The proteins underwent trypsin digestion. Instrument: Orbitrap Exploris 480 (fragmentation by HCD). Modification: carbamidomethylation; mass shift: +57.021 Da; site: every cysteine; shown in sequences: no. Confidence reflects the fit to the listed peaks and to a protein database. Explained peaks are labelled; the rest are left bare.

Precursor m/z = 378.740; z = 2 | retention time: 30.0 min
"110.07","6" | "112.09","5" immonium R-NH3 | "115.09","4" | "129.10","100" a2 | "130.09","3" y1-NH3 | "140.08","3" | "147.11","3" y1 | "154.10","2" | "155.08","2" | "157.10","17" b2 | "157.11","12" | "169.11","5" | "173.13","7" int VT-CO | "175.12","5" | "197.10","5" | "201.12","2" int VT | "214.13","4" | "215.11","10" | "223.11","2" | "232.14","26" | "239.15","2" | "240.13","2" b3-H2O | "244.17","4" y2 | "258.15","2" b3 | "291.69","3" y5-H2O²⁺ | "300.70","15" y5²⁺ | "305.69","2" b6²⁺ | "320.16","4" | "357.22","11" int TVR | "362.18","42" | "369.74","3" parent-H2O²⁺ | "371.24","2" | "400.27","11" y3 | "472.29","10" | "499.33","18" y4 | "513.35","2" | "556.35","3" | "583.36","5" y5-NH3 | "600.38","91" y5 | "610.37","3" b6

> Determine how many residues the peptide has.
Residues: 7.

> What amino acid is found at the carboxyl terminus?
Residue: lysine (K).

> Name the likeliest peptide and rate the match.
GVTVRPK (firm)

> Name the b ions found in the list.
b2, b3 and b6.

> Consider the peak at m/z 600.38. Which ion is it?
m/z 600.38 is due to y5, that is, the last 5 residues (TVRPK), charge 1+.